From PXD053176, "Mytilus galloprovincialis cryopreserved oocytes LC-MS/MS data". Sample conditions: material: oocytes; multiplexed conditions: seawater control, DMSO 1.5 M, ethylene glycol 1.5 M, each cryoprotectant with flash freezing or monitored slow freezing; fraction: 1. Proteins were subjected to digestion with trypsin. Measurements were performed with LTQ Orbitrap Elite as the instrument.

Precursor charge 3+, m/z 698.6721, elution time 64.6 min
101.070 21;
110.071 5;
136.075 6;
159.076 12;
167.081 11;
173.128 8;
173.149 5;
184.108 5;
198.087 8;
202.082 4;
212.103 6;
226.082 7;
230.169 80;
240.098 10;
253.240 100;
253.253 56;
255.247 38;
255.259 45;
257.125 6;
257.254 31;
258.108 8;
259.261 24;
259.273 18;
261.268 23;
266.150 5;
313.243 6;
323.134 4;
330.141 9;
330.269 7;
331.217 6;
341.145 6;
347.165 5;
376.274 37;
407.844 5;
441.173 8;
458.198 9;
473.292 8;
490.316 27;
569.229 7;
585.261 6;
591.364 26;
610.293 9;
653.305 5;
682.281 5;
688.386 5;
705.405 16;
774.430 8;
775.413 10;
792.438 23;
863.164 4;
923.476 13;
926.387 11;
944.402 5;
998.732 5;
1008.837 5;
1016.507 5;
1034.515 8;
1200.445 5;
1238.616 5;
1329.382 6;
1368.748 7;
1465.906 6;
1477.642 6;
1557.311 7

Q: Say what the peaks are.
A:
- Imm-Q, 101.070
- b2, 159.076
- b3-H2O, 198.087
- tag ion, 230.169
- b4, 330.141
- y1, 376.274
- b5-NH3, 441.173
- b5, 458.198
- y2-NH3, 473.292
- y2, 490.316
- b6-NH3, 569.229
- y3, 591.364
- y4-NH3, 688.386
- y4, 705.405
- y5-H2O, 774.430
- y5-NH3, 775.413
- y5, 792.438
- y6, 923.476
- b9-H2O, 926.387
- b9, 944.402
- y7-NH3, 1034.515

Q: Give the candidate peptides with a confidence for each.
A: ASGNQQEQTVQMSNTNK(+229.16)
Estimated confidence: 99%
Close rivals: none found

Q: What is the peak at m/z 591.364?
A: m/z 591.364, ion y3, the last 3 residues (TNK), charge 1+.

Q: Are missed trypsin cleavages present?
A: No.

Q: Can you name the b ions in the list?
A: b2, b4, b5 and b9.

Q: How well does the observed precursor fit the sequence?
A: The calculated m/z is 698.6743, so the error is -3.1 ppm.